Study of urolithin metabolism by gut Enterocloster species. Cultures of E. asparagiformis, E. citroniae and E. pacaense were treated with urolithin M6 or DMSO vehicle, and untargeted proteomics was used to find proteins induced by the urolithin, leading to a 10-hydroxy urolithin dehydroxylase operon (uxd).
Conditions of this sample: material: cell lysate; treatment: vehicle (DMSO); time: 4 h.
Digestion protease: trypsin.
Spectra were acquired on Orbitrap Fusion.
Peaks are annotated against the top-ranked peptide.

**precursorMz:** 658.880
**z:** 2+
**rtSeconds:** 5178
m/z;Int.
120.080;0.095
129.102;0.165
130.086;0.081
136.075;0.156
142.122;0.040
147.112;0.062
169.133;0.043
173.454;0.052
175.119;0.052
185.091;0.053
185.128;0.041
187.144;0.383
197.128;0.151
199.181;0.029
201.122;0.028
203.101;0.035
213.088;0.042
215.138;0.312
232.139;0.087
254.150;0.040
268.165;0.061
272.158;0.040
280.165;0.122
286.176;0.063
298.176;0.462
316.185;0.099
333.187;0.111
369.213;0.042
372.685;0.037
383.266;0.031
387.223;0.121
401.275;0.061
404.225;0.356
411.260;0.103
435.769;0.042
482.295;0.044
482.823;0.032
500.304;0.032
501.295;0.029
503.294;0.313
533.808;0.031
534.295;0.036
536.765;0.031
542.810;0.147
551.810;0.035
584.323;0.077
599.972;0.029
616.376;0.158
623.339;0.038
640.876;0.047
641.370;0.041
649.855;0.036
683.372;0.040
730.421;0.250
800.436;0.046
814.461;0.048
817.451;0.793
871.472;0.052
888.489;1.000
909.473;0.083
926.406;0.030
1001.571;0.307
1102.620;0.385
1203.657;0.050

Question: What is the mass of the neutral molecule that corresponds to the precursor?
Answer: Mass (neutral) 1315.745 Da, computed as (m/z − 1.00728) × 2.

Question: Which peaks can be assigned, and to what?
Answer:
- 175.119: y1
- 185.091: internal TT-H2O
- 185.128: internal LA
- 187.144: a2
- 197.128: b2-H2O
- 203.101: internal TT
- 215.138: b2
- 232.139: y2
- 254.150: internal LAS-H2O
- 268.165: internal TLA-H2O
- 272.158: internal LAS
- 286.176: internal TLA
- 298.176: b3-H2O
- 316.185: b3
- 333.187: y3
- 387.223: internal TTLA
- 404.225: y4
- 411.260: b4-H2O
- 482.295: b5-H2O
- 500.304: b5
- 501.295: y10^2+
- 503.294: y5
- 542.810: y11-H2O^2+
- 551.810: y11^2+
- 616.376: y6
- 683.372: b7-H2O
- 730.421: y7
- 814.461: b8
- 817.451: y8
- 888.489: y9
- 1001.571: y10
- 1102.620: y11
- 1203.657: y12

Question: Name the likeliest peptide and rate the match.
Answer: ITTLASNLVATGR, 0.99